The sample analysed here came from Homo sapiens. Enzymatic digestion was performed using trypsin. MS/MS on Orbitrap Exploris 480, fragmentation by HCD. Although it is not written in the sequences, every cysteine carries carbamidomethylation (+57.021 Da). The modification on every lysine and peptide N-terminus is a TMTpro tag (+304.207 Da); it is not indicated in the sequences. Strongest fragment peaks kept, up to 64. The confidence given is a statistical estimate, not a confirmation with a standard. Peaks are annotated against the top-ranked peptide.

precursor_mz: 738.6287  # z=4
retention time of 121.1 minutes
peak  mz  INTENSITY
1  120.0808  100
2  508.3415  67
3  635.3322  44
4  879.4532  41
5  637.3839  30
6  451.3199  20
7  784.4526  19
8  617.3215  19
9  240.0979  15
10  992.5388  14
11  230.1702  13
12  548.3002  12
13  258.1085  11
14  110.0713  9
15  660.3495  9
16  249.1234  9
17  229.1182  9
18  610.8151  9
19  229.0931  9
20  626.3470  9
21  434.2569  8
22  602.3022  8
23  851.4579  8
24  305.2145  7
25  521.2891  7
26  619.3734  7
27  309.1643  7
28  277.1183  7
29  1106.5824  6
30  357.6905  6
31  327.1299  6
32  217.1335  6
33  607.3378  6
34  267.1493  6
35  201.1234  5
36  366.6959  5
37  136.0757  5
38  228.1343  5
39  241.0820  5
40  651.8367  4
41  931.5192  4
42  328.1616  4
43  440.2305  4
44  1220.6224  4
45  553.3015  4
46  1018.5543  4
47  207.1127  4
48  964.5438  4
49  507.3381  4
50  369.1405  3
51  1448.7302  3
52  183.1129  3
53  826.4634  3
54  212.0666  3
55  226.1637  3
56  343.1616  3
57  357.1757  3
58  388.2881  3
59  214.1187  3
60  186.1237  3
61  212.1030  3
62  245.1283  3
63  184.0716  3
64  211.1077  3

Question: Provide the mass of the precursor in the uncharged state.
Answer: Subtract 1.00728 from the m/z and multiply the result by 4: 2950.486 Da.

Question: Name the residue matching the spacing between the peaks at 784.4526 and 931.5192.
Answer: Spacing 147.0666 -> phenylalanine (F), residue mass 147.0684.

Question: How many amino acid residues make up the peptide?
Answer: Number of residues: 20.

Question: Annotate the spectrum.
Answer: 451.3199 y1; 226.1637 y1++; 508.3415 y2; 637.3839 y3; 784.4526 y4; 931.5192 y5; 1018.5543 y6; 434.2569 b1; 548.3002 b2; 635.3322 b3; 879.4532 b5; 992.5388 b6; 1106.5824 b7; 1220.6224 b8; 1448.7302 b10; 619.3734 y3-H2O; 617.3215 b3-H2O; 607.3378 a3; 851.4579 a5; 964.5438 a6; 186.1237 int NV-CO; 201.1234 int VE-CO; 211.1077 int VE-H2O; 214.1187 int NV; 217.1335 int PF-CO; 228.1343 int LN; 229.0931 int NN; 229.1182 int VE; 240.0979 int EQ-H2O; 245.1283 int PF; 249.1234 int FE-CO; 258.1085 int EQ; 277.1183 int FE; 328.1616 int NNV; 343.1616 int NVE; 357.1757 int VEQ; 120.0808 F immonium; 305.2145 intact tag

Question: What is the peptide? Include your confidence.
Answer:
* ENSPFLNNVEVEQESFFEGK (confidence 0.99)